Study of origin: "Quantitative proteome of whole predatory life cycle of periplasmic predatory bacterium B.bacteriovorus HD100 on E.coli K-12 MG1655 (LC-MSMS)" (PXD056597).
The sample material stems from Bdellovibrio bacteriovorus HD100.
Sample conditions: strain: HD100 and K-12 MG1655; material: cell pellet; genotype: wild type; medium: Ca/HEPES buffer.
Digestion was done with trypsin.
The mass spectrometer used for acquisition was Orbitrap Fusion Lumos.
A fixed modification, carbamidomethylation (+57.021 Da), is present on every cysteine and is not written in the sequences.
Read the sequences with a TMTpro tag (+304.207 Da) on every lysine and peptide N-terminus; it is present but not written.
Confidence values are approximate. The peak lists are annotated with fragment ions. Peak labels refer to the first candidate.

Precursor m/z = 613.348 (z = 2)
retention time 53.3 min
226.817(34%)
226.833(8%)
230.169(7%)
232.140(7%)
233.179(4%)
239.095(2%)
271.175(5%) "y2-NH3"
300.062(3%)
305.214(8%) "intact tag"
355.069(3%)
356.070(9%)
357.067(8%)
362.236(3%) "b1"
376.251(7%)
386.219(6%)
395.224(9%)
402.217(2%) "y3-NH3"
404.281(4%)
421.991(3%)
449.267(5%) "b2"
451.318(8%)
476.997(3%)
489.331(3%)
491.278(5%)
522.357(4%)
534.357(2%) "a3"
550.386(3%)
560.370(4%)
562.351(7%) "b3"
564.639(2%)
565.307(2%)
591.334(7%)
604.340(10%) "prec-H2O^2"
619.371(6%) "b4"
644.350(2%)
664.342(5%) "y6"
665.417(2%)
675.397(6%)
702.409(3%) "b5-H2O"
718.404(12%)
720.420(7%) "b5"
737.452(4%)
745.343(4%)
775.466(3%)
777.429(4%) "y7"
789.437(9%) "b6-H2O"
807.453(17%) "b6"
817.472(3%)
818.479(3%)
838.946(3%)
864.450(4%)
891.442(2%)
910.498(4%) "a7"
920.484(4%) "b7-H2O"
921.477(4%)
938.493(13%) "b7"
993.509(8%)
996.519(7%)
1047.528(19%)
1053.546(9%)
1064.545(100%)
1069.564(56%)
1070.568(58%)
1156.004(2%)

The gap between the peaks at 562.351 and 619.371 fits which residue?
Delta = 57.020; match: glycine (G) (residue mass 57.021).

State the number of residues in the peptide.
It has 9 residues.

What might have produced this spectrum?
- GSLGTSMIR (confidence 99%)

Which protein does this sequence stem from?
DUF2066 domain-containing protein (Bd2077, Q6MLD5), residues 300 to 308.

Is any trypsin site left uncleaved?
No missed sites.